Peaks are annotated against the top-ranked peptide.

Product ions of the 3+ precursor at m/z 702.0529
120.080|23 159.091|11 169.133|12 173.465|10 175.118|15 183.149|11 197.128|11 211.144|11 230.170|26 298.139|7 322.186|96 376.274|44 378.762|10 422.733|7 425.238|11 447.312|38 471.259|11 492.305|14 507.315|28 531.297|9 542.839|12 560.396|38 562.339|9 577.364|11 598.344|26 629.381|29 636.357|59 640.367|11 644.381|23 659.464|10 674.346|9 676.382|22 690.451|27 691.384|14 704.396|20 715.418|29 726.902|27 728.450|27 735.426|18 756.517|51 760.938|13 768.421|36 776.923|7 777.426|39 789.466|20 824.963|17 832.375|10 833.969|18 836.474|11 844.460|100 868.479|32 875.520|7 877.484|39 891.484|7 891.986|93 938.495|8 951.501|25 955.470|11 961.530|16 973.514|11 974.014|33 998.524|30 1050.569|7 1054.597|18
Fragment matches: 844.460 [b6] | 636.357 [y3] | 376.274 [y1] | 715.418 [b5] | 507.315 [y2] | 230.170 [whole tag] | 951.501 [y6] | 644.381 [b4] | 735.426 [y4] | 1054.597 [b8] | 836.474 [y5] | 425.238 [internal-PLVD] | 531.297 [b3] | 1050.569 [y7] | 298.139 [internal-AEP]
Call: (tmt)-ETALAEPLVDTVEMK(tmt) (prob. 0.90)
Mods: a TMT 6/10/11-plex tag on the N-terminus and a TMT 6/10/11-plex tag on K15
Elemental formula: C87[13C]8H160N18[15N]2O30S
Mass error: -8.1 ppm
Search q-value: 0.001
Species: Chaetomium thermophilum
Precursor neutral mass: 2103.137 Da

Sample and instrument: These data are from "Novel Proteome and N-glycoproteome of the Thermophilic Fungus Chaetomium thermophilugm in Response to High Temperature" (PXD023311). Species sampled: Thermochaetoides thermophila. Enzyme used for proteolysis: trypsin. Instrument: Q Exactive Plus; fragmentation: HCD.